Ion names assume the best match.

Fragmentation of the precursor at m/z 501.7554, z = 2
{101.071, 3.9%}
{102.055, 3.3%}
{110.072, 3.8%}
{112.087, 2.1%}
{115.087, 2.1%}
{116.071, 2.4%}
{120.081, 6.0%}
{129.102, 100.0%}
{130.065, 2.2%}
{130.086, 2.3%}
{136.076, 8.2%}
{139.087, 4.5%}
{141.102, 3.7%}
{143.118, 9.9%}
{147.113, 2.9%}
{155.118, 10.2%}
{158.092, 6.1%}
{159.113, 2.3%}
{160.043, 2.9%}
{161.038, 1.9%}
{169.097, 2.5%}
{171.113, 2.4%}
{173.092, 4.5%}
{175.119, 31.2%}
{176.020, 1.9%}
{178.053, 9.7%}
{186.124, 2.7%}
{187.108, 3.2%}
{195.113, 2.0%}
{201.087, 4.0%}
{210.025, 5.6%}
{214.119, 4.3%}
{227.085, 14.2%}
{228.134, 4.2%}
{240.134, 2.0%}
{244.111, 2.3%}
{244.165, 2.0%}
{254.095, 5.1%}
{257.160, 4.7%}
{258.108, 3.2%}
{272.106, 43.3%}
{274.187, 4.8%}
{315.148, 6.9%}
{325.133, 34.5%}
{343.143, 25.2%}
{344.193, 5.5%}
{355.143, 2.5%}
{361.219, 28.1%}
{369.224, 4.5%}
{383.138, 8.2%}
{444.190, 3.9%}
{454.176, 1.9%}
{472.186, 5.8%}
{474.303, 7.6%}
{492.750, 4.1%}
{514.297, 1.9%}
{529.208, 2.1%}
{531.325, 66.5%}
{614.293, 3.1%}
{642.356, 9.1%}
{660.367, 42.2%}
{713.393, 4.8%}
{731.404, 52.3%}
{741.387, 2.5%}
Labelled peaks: 175.12 (y1), 274.19 (y2), 361.22 (y3), 474.30 (y4), 531.33 (y5), 660.37 (y6), 731.40 (y7), 272.11 (b2), 343.14 (b3), 472.19 (b4), 529.21 (b5), 158.09 (y1-NH3), 257.16 (y2-NH3), 344.19 (y3-NH3), 514.30 (y5-NH3), 642.36 (y6-H2O), 713.39 (y7-H2O), 254.10 (b2-H2O), 325.13 (b3-H2O), 454.18 (b4-H2O), 244.11 (a2), 315.15 (a3), 444.19 (a4), 492.75 (precursor-H2O^2+), 143.12 (internal GI-CO), 159.11 (internal SV-CO), 169.10 (internal SV-H2O), 171.11 (internal GI), 173.09 (internal AE-CO), 187.11 (internal SV), 201.09 (internal AE), 258.11 (internal AEG), 102.06 (immonium E), 112.09 (immonium R-NH3)
Proposed peptides: {"C[Pyro-carbamidomethyl]KAEGISVR": "75%"}
Neutral mass: 1001.496 Da

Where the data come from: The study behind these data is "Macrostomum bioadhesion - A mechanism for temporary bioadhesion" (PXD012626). This sample is of Macrostomum lignano origin. The sample: strain: DV1; material: adhesive footprints. Enzymatic digestion was performed using trypsin. Fragmentation by HCD; spectra measured on Q Exactive.